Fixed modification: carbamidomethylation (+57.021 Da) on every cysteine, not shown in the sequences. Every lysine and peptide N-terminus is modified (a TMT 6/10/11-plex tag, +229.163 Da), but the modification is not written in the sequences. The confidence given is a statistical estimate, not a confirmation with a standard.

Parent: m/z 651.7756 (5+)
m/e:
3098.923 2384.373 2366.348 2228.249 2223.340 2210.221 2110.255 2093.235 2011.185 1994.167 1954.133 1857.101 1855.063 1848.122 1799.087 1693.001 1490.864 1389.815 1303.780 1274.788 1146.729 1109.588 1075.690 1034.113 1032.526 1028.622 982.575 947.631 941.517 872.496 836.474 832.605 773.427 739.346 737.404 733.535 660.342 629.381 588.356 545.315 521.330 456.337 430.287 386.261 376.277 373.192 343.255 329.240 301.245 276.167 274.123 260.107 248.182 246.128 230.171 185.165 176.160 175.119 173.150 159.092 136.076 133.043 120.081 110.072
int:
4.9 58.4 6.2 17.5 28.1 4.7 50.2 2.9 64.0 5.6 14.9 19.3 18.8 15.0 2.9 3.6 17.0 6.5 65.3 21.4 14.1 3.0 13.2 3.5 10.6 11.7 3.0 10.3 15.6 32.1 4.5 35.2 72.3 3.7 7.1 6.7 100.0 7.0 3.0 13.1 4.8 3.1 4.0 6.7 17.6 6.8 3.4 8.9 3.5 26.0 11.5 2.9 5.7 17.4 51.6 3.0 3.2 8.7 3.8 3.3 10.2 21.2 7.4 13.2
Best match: VTDDLVCLVYKTDQAQDVKK
Conf.: 0.99
Formula: C133[13C]16H248N30[15N]4O43S
Share of listed intensity explained: 67%
Cleavages seen: 19 of 19
Measured neutral mass: 3253.842 Da
Fragment annotation: {"C(cam) immonium": 133.04, "Y immonium": 136.08, "cleaved tag": 230.17, "int. CL-CO": 246.13, "int. VC": 260.11, "int. CL": 274.12, "a1": 301.25, "b1": 329.24, "int. LVC": 373.19, "y1": 376.28, "b2": 430.29, "int. YK": 521.33, "b3": 545.32, "y7-NH3(2+)": 629.38, "b4": 660.34, "y2": 733.54, "int. YKTD": 737.40, "b5": 773.43, "y3": 832.61, "b6": 872.50, "y4": 947.63, "b7": 1032.53, "y5": 1075.69, "y6": 1146.73, "y7": 1274.79, "y8": 1389.82, "y9": 1490.86, "y10": 1848.12, "y11-NH3": 1994.17, "y11": 2011.19, "y12-NH3": 2093.24, "y12": 2110.26, "y13": 2223.34, "y14-NH3": 2366.35}

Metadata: Organism(s): Homo sapiens. Conditions of this sample: strain: iPSC line with NKX2-1 GFP and SFTPC tdTomato reporters; material: iPSC-derived alveolar epithelial type 2 cells; genotype: doxycycline-inducible KRAS G12D in AAVS1; extract: whole proteome; tmt mix: doxycycline vs vehicle. Digested with trypsin. Run on Q Exactive HF-X. Processing: isotope clusters collapsed and converted to charge 1; other peaks left as measured.